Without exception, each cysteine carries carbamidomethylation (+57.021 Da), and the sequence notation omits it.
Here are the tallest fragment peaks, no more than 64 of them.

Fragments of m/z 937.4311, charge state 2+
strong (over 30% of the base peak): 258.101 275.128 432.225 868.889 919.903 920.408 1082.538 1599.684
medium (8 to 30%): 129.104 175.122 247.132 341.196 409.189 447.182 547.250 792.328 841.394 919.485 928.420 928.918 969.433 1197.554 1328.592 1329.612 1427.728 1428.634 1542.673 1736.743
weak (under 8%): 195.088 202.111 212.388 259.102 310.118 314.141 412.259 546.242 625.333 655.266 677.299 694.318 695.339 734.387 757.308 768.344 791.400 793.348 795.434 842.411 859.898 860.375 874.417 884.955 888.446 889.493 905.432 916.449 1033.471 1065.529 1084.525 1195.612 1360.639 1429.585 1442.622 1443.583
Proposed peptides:
- HHGDVMDLQFFDQER: 0.99
Calculated monoisotopic mass: 1872.8213 Da | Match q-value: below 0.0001 | Protein: Nucleoporin Nup43 (NUP43, Q8NFH3) | Location: 73-87 | Protein's organism: Homo sapiens | Neutral mass: 1872.848 Da
Peak identities: y1 (175.122), y3 (432.225), y4 (547.250), y5 (694.318), y6 (841.394), y7 (969.433), y8 (1082.538), y9 (1197.554), y10 (1328.592), y12 (1542.673), y13 (1599.684), y14 (1736.743), y14++ (868.889), b2 (275.128), b4 (447.182), b5 (546.242), b9 (1033.471), b12 (1442.622), y5-NH3 (677.299), y14-H2O++ (859.898), y14-NH3++ (860.375), b3-H2O (314.141), a2 (247.132), p-H2O++ (928.420), p-NH3++ (928.918), int. HG (195.088), int. HGD (310.118)

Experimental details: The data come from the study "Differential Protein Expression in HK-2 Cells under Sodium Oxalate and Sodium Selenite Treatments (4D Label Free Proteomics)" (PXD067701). The material is from Homo sapiens. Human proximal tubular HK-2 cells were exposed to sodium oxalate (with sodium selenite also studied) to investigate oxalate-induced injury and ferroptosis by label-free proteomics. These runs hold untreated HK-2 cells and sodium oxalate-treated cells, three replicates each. The sample: strain: HK-2; material: cells. Protease used: trypsin. Precursors were fragmented using HCD; instrument: Q Exactive.